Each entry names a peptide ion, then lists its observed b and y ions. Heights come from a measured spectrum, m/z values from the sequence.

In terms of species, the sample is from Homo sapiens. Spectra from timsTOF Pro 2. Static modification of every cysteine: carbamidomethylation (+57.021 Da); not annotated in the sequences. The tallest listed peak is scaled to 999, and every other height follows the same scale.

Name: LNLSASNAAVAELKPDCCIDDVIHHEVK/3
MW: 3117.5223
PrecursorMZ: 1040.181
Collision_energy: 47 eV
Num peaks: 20
341.218 579 b3
428.250 538 b4
512.283 344 y4
649.342 572 y5
771.400 717 b8
842.437 227 b9
861.494 482 y7
868.890 785 y14 2+
941.505 675 b10
976.521 572 y8
1012.542 779 b11
1089.520 710 y18 2+
1091.548 648 y9
1139.054 593 y19 2+
1141.585 324 b12
1174.572 737 y20 2+
1310.628 840 y23 2+
1346.147 999 y24 2+
1389.663 599 y25 2+
1446.205 407 y26 2+

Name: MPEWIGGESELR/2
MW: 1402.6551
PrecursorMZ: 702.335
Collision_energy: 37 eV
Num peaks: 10
358.143 354 b3
504.278 351 y4
544.222 294 b4
657.307 575 b5
690.342 255 y6
747.363 999 y7
860.447 182 y8
1046.526 332 y9
1175.569 172 y10
1272.622 175 y11

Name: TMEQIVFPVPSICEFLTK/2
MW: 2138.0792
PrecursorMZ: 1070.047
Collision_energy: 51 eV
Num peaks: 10
248.160 840 y2
490.197 946 b4
603.281 999 b5
702.349 409 b6
849.417 870 b7
910.470 371 y7
1094.555 651 y9
1290.676 908 y11
1437.745 779 y12
1536.813 507 y13

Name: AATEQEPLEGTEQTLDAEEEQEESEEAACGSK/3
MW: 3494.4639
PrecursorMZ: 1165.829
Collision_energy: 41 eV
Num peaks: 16
451.197 833 y4
522.234 465 y5
593.271 805 y6
630.273 909 b6
662.770 909 y12 2+
840.410 985 b8
851.356 340 y8
856.334 569 y15 2+
891.852 825 y16 2+
969.452 700 b9
1026.474 458 b10
1120.461 999 y20 2+
1127.521 368 b11
1196.474 402 y11
1385.080 721 y25 2+
1453.575 513 y13

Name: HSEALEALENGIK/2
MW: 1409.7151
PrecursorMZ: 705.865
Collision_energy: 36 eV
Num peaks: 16
225.098 999 b2
317.218 372 y3
425.178 694 b4
431.261 604 y4
538.262 412 b5
560.304 638 y5
667.305 463 b6
673.388 327 y6
738.342 502 b7
744.425 423 y7
851.426 502 b8
873.468 514 y8
1057.589 293 y10
1151.533 339 b11
1186.631 395 y11
1273.663 350 y12

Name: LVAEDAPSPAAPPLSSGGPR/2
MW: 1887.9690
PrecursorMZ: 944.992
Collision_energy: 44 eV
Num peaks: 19
213.160 504 b2
386.215 500 y4
413.239 337 b4
473.247 591 y5
528.266 412 b5
560.279 308 y6
599.304 695 b6
696.356 254 b7
770.416 350 y8
783.388 541 b8
867.468 999 y9
880.441 254 b9
938.505 579 y10
951.478 241 b10
1009.543 258 y11
1022.515 491 b11
1106.595 158 y12
1193.627 375 y13
1290.680 412 y14

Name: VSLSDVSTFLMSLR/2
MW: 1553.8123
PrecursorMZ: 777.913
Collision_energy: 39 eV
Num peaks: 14
300.192 151 b3
375.235 657 y3
387.224 579 b4
502.251 638 b5
506.276 644 y4
601.319 572 b6
619.360 631 y5
766.428 624 y6
789.399 526 b8
867.476 473 y7
954.508 999 y8
1053.576 677 y9
1168.603 414 y10
1255.635 191 y11

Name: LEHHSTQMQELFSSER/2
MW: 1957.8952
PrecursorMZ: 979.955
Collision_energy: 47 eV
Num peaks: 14
380.193 688 b3
391.194 266 y3
478.226 666 y4
604.284 516 b5
625.294 372 y5
705.331 266 b6
738.378 294 y6
833.390 633 b7
867.421 999 y7
995.479 594 y8
1126.520 50 y9
1221.532 621 b10
1254.578 255 y10
1442.658 649 y12

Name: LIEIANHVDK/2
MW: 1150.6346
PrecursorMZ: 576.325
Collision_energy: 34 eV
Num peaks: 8
227.175 230 b2
356.218 255 b3
469.302 382 b4
683.347 689 y6
796.431 121 y7
925.474 999 y8
1005.536 181 b9
1038.558 292 y9

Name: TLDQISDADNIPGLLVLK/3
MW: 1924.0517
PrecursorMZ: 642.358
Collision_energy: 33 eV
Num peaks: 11
330.166 544 b3
359.265 852 y3
458.225 570 b4
571.309 365 b5
642.455 461 y6
658.341 397 b6
739.508 723 y7
773.368 365 b7
852.592 448 y8
959.432 429 b9
1073.475 999 b10

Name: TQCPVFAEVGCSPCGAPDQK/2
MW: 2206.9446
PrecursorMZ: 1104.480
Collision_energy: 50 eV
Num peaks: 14
390.144 579 b3
487.251 738 y4
558.288 504 y5
615.310 504 y6
733.334 961 b6
804.371 747 b7
872.393 999 y8
933.413 644 b8
959.425 812 y9
1119.456 607 y10
1336.566 672 b12
1404.588 103 y13
1475.625 598 y14
1622.694 373 y15